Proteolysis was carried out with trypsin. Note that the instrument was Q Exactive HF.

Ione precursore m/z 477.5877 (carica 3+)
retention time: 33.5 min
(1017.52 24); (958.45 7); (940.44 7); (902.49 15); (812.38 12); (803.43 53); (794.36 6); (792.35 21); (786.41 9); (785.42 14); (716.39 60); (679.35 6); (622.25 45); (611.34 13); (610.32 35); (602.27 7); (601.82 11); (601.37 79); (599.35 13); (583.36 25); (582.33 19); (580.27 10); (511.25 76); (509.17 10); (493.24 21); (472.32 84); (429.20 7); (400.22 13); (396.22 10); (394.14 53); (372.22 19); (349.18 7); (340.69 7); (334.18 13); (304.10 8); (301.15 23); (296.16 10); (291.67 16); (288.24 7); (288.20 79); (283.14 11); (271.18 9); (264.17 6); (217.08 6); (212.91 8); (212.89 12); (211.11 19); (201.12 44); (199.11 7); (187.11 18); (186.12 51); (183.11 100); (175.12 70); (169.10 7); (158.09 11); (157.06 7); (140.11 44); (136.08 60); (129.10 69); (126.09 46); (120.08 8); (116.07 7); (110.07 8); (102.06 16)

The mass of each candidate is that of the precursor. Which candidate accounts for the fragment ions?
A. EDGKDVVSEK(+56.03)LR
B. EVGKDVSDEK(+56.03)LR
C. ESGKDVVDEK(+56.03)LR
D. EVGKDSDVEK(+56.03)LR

The peptide is EVGKDVSDEK(+56.03)LR (B).

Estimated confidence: 0.90
What each peak is: y3 = 472.32, y4 = 601.37, y2 = 288.20, b5-H2O = 511.25, y1 = 175.12, y5 = 716.39, y6 = 803.43, int GK = 186.12, a2 = 201.12, b6-H2O = 610.32, y4-H2O = 583.36, y8 = 1017.52, int GKD = 301.15, b2-H2O = 211.11, int VS = 187.11, a1 = 102.06, y7 = 902.49, y6-H2O = 785.42, int VGKD = 400.22, b8-H2O = 812.38, y10++ = 601.82, y1-NH3 = 158.09, b4-H2O = 396.22, y2-NH3 = 271.18, b4-NH3++ = 199.11, b7-H2O++ = 349.18, int DEK(+56.03) = 429.20, int VS-H2O = 169.10